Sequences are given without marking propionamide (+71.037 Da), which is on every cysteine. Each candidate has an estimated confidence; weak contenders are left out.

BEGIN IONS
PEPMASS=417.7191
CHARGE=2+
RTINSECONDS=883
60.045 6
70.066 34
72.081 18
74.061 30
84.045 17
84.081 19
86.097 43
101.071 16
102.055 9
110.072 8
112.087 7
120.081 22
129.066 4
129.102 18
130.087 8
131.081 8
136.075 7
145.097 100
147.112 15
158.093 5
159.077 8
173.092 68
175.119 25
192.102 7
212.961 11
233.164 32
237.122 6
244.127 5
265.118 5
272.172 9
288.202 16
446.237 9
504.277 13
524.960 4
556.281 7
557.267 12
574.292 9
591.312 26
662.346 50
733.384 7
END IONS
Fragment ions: 60.045 is immonium S, 74.061 is a1, 84.045 is immonium E-H2O, 86.097 is immonium L/I, 102.055 is immonium E, 112.087 is immonium R-NH3, 131.081 is AS-CO internal, 145.097 is a2, 158.093 is y1-NH3, 159.077 is AS internal, 173.092 is b2, 175.119 is y1, 244.127 is b3, 288.202 is y2, 504.277 is y4, 591.312 is y5, 662.346 is y6, 733.384 is y7
Candidate: TAASSELR
Conf.: confident, 99%
Lower-ranked matches: none
Modifications: none
Formula: C33H59N11O14
Monoisotopic mass: 833.4243 Da
Bonds covered: 6 of 7
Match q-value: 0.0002
Protein match: SRA stem-loop-interacting RNA-binding protein, mitochondrial (SLIRP, Q32P59)
Residues: 29-36
Neutral mass: 833.424 Da

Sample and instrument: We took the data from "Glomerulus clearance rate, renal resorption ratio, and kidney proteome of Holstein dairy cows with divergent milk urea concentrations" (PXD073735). The biological material was derived from Bos taurus. Sample details: strain: German Holstein; material: kidney cortex and medulla; medium: total mixed ration, 15% crude protein. The protein sample was treated with trypsin for digestion. Instrument = Q Exactive HF.